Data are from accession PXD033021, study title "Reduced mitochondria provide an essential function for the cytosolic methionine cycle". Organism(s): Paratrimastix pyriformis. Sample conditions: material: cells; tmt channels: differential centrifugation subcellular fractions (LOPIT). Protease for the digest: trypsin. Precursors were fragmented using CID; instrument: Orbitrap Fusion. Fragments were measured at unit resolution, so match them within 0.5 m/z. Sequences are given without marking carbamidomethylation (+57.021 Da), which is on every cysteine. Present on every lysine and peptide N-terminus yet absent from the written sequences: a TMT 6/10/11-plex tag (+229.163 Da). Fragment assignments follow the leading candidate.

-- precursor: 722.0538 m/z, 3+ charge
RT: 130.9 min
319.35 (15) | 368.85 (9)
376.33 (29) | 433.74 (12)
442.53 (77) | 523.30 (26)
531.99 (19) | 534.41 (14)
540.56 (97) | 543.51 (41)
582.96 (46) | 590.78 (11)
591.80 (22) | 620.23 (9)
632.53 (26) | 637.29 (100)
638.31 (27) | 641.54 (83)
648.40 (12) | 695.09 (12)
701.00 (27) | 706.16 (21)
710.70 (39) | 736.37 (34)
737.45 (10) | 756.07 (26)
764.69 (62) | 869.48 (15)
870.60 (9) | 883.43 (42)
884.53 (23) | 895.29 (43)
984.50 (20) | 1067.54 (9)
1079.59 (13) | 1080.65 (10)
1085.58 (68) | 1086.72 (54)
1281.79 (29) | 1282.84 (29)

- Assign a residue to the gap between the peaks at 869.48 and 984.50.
  The interval measures 115.02 and matches aspartate (D), residue mass 115.03.

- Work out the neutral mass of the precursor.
  The neutral mass is 2163.140 Da, from (m/z − 1.00728) × 3.

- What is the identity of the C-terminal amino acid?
  Lysine (K)

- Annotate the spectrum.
  637.29 is y3 | 540.56 is y7²⁺ | 641.54 is b9²⁺ | 442.53 is y5²⁺ | 1085.58 is b7 | 764.69 is b11²⁺ | 1086.72 is b7 isotope | 582.96 is b8-H2O²⁺ | 895.29 is b13²⁺ | 883.43 is y5 | 543.51 is b7²⁺ | 736.37 is y4 | 376.33 is y1 | 1281.79 is b9 | 1282.84 is b9 isotope | 638.31 is y3 isotope | 523.30 is y2 | 632.53 is b9-H2O²⁺ | 884.53 is y5 isotope | 591.80 is b8²⁺ | 984.50 is b6 | 869.48 is b5 | 319.35 is y3²⁺ | 534.41 is b7-H2O²⁺ | 1079.59 is y7 | 648.40 is y9²⁺ | 590.78 is y8²⁺ | 1080.65 is y7 isotope | 737.45 is y4 isotope | 368.85 is y4²⁺ | 870.60 is b5 isotope | 1067.54 is b7-H2O | 620.23 is y3-NH3

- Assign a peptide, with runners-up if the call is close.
  YSEFLDTPVFVNM(ox)K
Conf.: 99%
Competing matches: nothing close

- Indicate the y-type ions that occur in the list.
  y1, y2, y3, y4, y5, y7, y8 and y9.

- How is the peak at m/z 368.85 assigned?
  At m/z 368.85: y4²⁺, corresponding to the last 4 residues (VNMK), charge 2+.